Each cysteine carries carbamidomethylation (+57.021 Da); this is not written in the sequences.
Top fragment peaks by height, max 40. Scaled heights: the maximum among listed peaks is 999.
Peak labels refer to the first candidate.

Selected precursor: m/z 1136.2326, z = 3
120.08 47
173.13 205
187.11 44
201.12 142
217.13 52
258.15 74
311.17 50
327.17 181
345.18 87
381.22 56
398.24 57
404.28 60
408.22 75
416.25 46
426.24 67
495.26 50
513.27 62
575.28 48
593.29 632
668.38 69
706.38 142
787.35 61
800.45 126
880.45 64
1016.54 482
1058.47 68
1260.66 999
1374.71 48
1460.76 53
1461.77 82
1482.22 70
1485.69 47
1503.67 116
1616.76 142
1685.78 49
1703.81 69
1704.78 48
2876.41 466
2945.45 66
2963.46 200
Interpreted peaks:
381.22	y3+ +FSK
593.29	y5+ +PD
706.38	y6+ +L
1016.54	y9+ +PNV
1260.66	y11+ +PF
1460.76	y13+ +SI
2876.41	y28+
2963.46	y29+ +S
1482.22	y29++
201.12	b2+ +SL
258.15	b3+ +G
345.18	b4+ +S
575.28	y5-H2O+
2945.45	y29-H2O+
327.17	b4-H2O+
426.24	b5-H2O+
513.27	b6-H2O+
173.13	a2+
187.11	internal SV
311.17	internal PNV
668.38	internal PFPNVL
120.08	imm F
1461.77	y13+ isotope
Peptide candidates:
1. SLGSVSPSSSGFSSPHSGSTISIPFPNVLPDFSK (confidence 90%)
Error: +0.9 ppm
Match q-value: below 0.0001
Protein: Tensin-3 (TNS3, Q68CZ2)
Residues: 1110-1143
Taxon: Homo sapiens
Residues whose order the peaks leave open: S1-L2, P7-I21, S22-I23, P24-F25, P26-V28, P30-D31, F32-K34

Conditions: Organism(s): Homo sapiens. Conditions of this sample: material: laser-microdissected glomeruli (FFPE kidney biopsy). Digestion: trypsin.